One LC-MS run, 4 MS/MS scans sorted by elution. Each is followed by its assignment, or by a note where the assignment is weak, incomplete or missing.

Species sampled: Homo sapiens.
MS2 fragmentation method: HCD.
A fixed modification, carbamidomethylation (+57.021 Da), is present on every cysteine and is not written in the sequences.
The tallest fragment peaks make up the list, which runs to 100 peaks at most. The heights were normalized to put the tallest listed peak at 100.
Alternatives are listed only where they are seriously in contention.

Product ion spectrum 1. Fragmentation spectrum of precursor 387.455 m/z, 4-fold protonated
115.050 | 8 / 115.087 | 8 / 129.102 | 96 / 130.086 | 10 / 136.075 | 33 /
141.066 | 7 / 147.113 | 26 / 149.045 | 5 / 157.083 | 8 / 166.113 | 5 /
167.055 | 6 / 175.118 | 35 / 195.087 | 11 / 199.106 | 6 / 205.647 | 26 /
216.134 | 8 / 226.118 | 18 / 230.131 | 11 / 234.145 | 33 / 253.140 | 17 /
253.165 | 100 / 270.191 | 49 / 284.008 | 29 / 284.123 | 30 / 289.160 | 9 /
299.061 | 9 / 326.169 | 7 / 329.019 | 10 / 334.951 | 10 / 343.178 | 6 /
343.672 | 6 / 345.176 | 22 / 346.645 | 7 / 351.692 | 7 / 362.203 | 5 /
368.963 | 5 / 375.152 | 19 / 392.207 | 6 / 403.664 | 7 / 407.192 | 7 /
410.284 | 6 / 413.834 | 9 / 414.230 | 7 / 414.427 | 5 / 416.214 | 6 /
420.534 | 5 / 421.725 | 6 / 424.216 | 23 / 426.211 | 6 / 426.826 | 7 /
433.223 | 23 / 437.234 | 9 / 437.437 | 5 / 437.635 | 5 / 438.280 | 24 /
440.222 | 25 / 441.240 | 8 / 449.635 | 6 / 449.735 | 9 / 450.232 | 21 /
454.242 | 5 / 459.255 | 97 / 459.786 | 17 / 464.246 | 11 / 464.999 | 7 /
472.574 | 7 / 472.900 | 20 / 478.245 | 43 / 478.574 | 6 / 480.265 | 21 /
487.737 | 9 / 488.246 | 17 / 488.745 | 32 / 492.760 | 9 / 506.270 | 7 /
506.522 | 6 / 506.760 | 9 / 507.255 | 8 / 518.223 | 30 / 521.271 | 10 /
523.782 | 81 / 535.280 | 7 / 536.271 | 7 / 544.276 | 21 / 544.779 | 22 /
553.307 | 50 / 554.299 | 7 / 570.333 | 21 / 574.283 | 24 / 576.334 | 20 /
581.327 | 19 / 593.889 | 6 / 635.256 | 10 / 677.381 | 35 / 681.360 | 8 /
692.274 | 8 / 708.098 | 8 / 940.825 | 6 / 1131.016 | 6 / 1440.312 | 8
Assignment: IRPADQYKDPQSK via the M+1 peak - 90%
Modified residues: none
Peak assignments: {"147.113": "y1", "234.145": "y2", "362.203": "y3", "459.255": "y4", "230.131": "y4(2+)", "574.283": "y5", "351.692": "y6(2+)", "433.223": "y7(2+)", "426.211": "y11(3+)", "478.245": "y12(3+)", "270.191": "b2", "438.280": "b4", "553.307": "b5", "681.360": "b6", "544.276": "b9(2+)", "129.102": "y1-18", "130.086": "y1-17", "216.134": "y2-18", "345.176": "y3-17", "441.240": "y4-18", "343.178": "y6-17(2+)", "424.216": "y7-18(2+)", "488.246": "y8-18(2+)", "488.745": "y8-17(2+)", "253.165": "b2-17", "175.118": "b3-18(2+)", "535.280": "b9-18(2+)", "410.284": "a4", "226.118": "int PQ", "284.123": "int PAD", "407.192": "int YKD", "440.222": "int RPAD", "136.075": "Imm-Y", "544.779": "b9(2+)+i"}

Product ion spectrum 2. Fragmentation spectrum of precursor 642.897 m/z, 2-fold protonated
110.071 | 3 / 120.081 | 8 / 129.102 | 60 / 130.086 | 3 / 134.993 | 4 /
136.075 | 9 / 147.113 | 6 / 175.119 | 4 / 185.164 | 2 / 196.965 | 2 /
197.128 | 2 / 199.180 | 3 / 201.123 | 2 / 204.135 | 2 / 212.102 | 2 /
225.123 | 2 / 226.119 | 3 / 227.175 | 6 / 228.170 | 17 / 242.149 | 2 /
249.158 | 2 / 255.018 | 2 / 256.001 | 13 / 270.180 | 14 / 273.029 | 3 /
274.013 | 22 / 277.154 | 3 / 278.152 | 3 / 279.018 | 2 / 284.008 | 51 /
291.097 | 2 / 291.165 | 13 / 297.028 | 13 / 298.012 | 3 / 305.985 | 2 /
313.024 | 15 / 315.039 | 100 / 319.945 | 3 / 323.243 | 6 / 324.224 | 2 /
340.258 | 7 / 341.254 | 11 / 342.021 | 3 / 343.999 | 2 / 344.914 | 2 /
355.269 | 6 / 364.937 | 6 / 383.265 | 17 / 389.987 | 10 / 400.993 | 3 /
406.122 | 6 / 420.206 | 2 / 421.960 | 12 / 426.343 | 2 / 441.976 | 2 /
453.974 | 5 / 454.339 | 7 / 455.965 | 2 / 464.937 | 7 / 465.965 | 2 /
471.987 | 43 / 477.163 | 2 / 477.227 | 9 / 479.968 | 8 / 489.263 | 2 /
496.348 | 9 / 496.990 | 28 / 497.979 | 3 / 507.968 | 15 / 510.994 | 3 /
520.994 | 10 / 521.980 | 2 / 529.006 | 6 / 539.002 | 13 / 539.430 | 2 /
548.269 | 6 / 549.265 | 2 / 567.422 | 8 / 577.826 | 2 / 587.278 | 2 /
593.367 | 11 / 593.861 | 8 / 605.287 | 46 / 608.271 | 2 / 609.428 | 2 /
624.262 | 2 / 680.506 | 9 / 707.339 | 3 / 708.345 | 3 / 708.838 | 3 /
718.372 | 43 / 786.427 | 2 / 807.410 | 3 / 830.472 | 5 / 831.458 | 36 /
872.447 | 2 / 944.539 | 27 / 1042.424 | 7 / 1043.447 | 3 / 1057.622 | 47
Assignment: VKLLLLGAGESGK - 70%; alternatively VKILLLGAGESGK - 30%
I/L variants: identical fragment masses.
Peak assignments for the first candidate: {"147.113": "y1", "204.135": "y2", "291.165": "y3", "420.206": "y4", "477.227": "y5", "548.269": "y6", "605.287": "y7", "718.372": "y8", "831.458": "y9", "944.539": "y10", "1057.622": "y11", "593.367": "y12(2+)", "228.170": "b2", "341.254": "b3", "454.339": "b4", "567.422": "b5", "680.506": "b6", "129.102": "y1-18", "130.086": "y1-17", "587.278": "y7-18", "323.243": "b3-18", "324.224": "b3-17", "426.343": "a4", "539.430": "a5", "242.149": "int LGA", "340.258": "int LLL", "355.269": "int KLL"}

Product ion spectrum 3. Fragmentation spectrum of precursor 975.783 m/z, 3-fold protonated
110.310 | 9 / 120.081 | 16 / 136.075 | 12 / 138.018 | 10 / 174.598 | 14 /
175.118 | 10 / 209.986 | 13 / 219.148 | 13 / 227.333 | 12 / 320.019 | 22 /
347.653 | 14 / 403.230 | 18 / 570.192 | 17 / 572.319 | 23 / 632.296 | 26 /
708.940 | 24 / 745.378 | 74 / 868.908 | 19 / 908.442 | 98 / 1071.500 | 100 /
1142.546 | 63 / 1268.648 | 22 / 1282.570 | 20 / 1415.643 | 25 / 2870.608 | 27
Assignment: [Acetyl]-CFNRSREYQLNDSAAYYLNDLDR - 90%
Modified residues: acetylation on the N-terminus
Peak assignments: {"175.118": "y1", "403.230": "y3", "632.296": "y5", "745.378": "y6", "908.442": "y7", "1071.500": "y8", "1142.546": "y9", "1415.643": "y12", "120.081": "Imm-F", "136.075": "Imm-Y"}

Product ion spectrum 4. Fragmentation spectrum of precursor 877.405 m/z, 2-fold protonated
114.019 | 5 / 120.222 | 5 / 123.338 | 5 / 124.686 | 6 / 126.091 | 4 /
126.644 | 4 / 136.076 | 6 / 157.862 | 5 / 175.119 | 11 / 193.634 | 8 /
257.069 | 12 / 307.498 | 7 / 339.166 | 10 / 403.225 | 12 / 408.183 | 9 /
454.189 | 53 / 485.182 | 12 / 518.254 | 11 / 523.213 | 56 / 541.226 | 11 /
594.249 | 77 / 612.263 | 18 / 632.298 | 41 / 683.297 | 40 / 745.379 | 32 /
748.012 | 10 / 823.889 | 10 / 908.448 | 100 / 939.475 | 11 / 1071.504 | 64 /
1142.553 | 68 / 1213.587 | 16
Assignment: [Gln->pyro-Glu]-QLNDSAAYYLNDLDR - 99%
Modified residues: cyclisation to pyroglutamate on the N-terminus
Peak assignments: {"175.119": "y1", "403.225": "y3", "518.254": "y4", "632.298": "y5", "745.379": "y6", "908.448": "y7", "1071.504": "y8", "1142.553": "y9", "1213.587": "y10", "339.166": "b3", "454.189": "b4", "541.226": "b5", "612.263": "b6", "683.297": "b7", "523.213": "b5-18", "594.249": "b6-18", "136.076": "Imm-Y"}